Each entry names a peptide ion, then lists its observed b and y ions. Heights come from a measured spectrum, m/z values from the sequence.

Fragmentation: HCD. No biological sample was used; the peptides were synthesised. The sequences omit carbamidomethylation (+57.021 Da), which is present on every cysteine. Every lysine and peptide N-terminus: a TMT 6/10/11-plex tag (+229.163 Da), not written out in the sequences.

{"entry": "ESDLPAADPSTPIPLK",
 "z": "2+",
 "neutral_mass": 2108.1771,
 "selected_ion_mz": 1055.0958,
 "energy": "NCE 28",
 "mz_values": [359.21, 376.28, 561.27, 586.41, 674.36, 718.42, 796.55, 842.45, 897.60, 913.48, 1028.51, 1081.68, 1196.71, 1267.75, 1313.64, 1435.84, 1523.78, 1548.92],
 "intensity_values": [5, 17, 45, 61, 35, 5, 21, 8, 3, 10, 100, 87, 5, 3, 10, 19, 12, 7],
 "annotation": ["b1", "y1", "b3", "y3", "b4", "y12 2+", "y5", "b6", "y6", "b7", "b8", "y8", "y9", "y10", "b11", "y12", "b13", "y13"]}

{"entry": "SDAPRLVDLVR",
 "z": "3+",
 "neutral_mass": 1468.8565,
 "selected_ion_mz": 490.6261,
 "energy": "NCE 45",
 "mz_values": [175.12, 274.19, 317.20, 378.71, 387.27, 432.23, 435.26, 484.31, 484.79, 502.30, 503.27, 519.82, 542.30, 577.34, 598.85, 600.32, 601.37, 648.38, 714.45, 1083.60],
 "intensity_values": [81, 7, 10, 17, 56, 100, 4, 6, 7, 19, 42, 23, 92, 1, 4, 2, 19, 2, 18, 1],
 "annotation": ["y1", "y2", "b1", "b5 2+", "y3", "b2", "b6 2+", "y8 2+", "b7 2+", "y4", "b3", "y9 2+", "b8 2+", "y10 2+", "b9 2+", "b4", "y5", "b10 2+", "y6", "b8"]}

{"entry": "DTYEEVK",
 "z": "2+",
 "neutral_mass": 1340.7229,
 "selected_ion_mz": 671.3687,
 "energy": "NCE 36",
 "mz_values": [345.20, 376.28, 446.24, 475.34, 604.39, 609.31, 733.43, 738.35, 867.39, 896.49, 966.46, 997.54],
 "intensity_values": [69, 85, 38, 58, 44, 26, 41, 55, 100, 31, 52, 50],
 "annotation": ["b1", "y1", "b2", "y2", "y3", "b3", "y4", "b4", "b5", "y5", "b6", "y6"]}